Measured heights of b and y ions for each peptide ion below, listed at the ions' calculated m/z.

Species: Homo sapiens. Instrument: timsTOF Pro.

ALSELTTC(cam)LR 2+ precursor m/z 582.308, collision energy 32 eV
514.287: 75.5% = b5+
549.281: 70.0% = y4+
650.329: 28.9% = y5+
716.383: 100.0% = b7+
763.413: 58.9% = y6+
892.456: 10.0% = y7+
979.488: 44.4% = y8+

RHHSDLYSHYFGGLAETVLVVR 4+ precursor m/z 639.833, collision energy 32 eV
274.187: 42.3% = y2+
373.256: 57.7% = y3+
486.340: 100.0% = y4+
498.736: 66.9% = b8++
567.265: 36.2% = b9++
585.408: 100.0% = y5+
633.285: 52.1% = b5+
648.797: 31.3% = b10++
686.456: 59.5% = y6+
722.331: 46.0% = b11++
746.369: 50.3% = b6+
750.842: 79.7% = b12++
779.353: 47.2% = b13++
815.499: 85.3% = y7+
835.895: 23.9% = b14++
871.413: 49.7% = b15++
886.536: 41.7% = y8+
909.433: 25.8% = b7+
935.935: 78.5% = b16++
996.465: 31.3% = b8+
1133.524: 67.5% = b9+
1296.587: 17.8% = b10+

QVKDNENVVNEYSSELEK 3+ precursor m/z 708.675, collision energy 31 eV
414.696: 100.0% = b7++
464.230: 74.4% = b8++
471.256: 54.9% = b4+
492.730: 70.8% = y8++
518.282: 45.7% = y4+
599.285: 73.2% = y10++
605.314: 63.4% = y5+
692.346: 74.4% = y6+
714.342: 16.5% = b6+
828.385: 56.7% = b7+
855.409: 59.8% = y7+
927.453: 60.4% = b8+
948.945: 36.0% = y16++
984.452: 62.8% = y8+
1026.521: 25.6% = b9+
1098.495: 68.3% = y9+
1197.563: 53.7% = y10+
1269.607: 11.0% = b11+
1296.632: 36.0% = y11+

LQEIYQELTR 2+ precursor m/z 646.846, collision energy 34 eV
371.193: 94.0% = b3+
484.277: 71.3% = b4+
518.293: 98.0% = y4+
646.352: 57.4% = y5+
809.415: 40.6% = y6+
922.499: 83.2% = y7+
1051.542: 100.0% = y8+

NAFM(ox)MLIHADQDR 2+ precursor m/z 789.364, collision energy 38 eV
333.156: 60.8% = b3+
418.204: 100.0% = y3+
480.191: 56.9% = b4+
533.231: 35.4% = y4+
604.269: 44.6% = y5+
724.316: 49.2% = b6+
741.327: 76.2% = y6+
837.400: 76.2% = b7+
854.411: 86.9% = y7+
967.496: 38.5% = y8+

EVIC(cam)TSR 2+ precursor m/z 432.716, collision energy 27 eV
262.151: 15.6% = y2+
363.199: 31.5% = y3+
523.229: 53.7% = y4+
636.313: 100.0% = y5+
735.382: 50.4% = y6+

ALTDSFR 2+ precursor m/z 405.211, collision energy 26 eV
286.176: 3.2% = b3+
322.187: 10.3% = y2+
409.219: 29.3% = y3+
524.246: 20.6% = y4+
625.294: 100.0% = y5+
738.378: 15.1% = y6+

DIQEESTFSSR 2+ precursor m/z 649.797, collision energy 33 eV
349.183: 21.9% = y3+
357.177: 40.8% = b3+
496.251: 30.0% = y4+
597.299: 52.3% = y5+
615.262: 10.4% = b5+
684.331: 37.3% = y6+
702.294: 18.5% = b6+
813.374: 81.9% = y7+
942.416: 100.0% = y8+
1037.442: 18.1% = b9+
1070.475: 29.2% = y9+

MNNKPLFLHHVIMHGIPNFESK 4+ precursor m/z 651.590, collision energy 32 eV
234.145: 34.4% = y2+
363.187: 60.8% = y3+
510.256: 61.4% = y4+
548.292: 59.3% = b9++
624.299: 90.5% = y5+
698.365: 48.1% = b6+
721.352: 100.0% = y6+
754.888: 55.6% = y13++
788.418: 58.7% = b13++
845.434: 37.0% = b7+
856.947: 41.8% = b14++
885.458: 36.5% = b15++
891.457: 42.3% = y8+
942.000: 50.2% = b16++
958.518: 27.0% = b8+
1095.577: 26.5% = b9+
1159.556: 29.6% = y10+
1179.631: 36.0% = y20++

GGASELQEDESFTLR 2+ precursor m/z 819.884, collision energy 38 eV
273.119: 32.3% = b4+
389.251: 47.6% = y3+
402.162: 40.2% = b5+
515.246: 30.2% = b6+
536.319: 23.8% = y4+
623.351: 50.2% = y5+
643.305: 54.0% = b7+
752.394: 69.3% = y6+
772.347: 27.0% = b8+
867.421: 76.2% = y7+
887.374: 19.0% = b9+
996.463: 100.0% = y8+
1016.417: 37.6% = b10+
1103.449: 41.8% = b11+
1124.522: 56.1% = y9+
1237.606: 42.8% = y10+
1366.649: 27.5% = y11+

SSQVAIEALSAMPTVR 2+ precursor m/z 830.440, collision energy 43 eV
303.130: 41.5% = b3+
402.198: 49.4% = b4+
472.288: 100.0% = y4+
473.235: 14.8% = b5+
586.320: 51.7% = b6+
603.328: 48.3% = y5+
674.365: 86.4% = y6+
715.362: 26.7% = b7+
761.397: 43.2% = y7+
786.399: 37.5% = b8+
874.482: 33.0% = y8+
899.483: 33.5% = b9+
945.519: 64.8% = y9+
986.515: 51.7% = b10+
1057.552: 31.8% = b11+
1074.561: 73.9% = y10+
1187.645: 29.0% = y11+
1258.682: 26.7% = y12+
1357.751: 15.3% = y13+